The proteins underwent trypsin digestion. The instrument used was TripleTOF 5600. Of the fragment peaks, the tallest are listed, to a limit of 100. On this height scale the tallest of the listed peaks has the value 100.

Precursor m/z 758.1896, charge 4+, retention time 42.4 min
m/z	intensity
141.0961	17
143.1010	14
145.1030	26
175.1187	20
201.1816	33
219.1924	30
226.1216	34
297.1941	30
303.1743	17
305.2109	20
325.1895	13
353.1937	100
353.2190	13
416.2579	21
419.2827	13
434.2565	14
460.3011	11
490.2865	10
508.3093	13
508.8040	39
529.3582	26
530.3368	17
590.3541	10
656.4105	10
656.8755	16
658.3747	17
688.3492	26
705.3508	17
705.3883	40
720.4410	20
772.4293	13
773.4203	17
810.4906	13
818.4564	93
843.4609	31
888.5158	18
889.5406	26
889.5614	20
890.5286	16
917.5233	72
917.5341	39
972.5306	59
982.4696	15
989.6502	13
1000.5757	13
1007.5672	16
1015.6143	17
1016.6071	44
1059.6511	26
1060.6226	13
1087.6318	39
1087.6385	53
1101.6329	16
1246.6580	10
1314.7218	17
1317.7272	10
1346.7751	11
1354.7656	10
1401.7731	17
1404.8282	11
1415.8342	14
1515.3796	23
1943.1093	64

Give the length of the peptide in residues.
The peptide has 22 residues.

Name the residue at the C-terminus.
R, that is, arginine.

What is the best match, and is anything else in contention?
* [+304.2054]-REDLVVAPAGVTLK[+304.2054]EANEILQR 99%

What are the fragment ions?
y1 at 175.1187, y2 at 303.1743, cleaved tag at 305.2109, b3++ at 353.1937, y3 at 416.2579, b6++ at 508.8040, b2 at 590.3541, b10++ at 656.8755, b3-NH3 at 688.3492, b3 at 705.3883, y6 at 772.4293, b4 at 818.4564, y7 at 843.4609, a5 at 889.5406, b5 at 917.5341, y16++ at 1007.5672, b6 at 1016.6071, b7 at 1087.6385, y9 at 1404.8282, precursor++ at 1515.3796, y15 at 1943.1093

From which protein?
Inosine-5'-monophosphate dehydrogenase 2 (Impdh2, P24547), residues 182 to 203.

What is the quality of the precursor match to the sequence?
Compared with the calculated m/z (758.1946), the error amounts to -6.6 ppm.

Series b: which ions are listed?
b2, b3, b4, b5, b6, b7 and b10.